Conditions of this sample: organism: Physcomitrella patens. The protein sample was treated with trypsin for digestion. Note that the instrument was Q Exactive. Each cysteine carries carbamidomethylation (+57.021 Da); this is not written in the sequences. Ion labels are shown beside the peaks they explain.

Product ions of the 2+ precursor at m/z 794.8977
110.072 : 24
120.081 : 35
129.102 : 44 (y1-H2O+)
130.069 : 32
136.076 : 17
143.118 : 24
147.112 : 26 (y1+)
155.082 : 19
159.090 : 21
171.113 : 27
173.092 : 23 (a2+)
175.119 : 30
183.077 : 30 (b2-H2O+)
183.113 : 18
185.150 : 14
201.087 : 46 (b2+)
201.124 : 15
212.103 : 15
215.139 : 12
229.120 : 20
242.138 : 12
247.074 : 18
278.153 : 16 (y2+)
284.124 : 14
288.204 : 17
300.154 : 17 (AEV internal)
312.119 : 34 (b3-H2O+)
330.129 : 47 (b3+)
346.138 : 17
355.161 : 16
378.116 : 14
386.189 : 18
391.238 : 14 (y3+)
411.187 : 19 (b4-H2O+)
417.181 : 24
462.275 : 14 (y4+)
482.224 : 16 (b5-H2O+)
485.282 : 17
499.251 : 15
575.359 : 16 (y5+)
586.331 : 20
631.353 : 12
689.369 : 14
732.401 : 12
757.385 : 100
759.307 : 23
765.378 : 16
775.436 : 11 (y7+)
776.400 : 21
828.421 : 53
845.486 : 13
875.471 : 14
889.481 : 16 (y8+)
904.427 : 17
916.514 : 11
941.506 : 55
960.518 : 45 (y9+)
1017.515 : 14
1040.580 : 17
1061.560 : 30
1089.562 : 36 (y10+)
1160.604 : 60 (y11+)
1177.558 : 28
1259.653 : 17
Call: EAEVAEANAELAIMK
Chance of being right: 0.99
Theoretical neutral mass: 1587.7814 Da | Precursor mass error: -0.4 ppm | Matched intensity: 35% | Cleavages seen: 12 of 14 | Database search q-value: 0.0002 | Precursor neutral mass: 1587.781 Da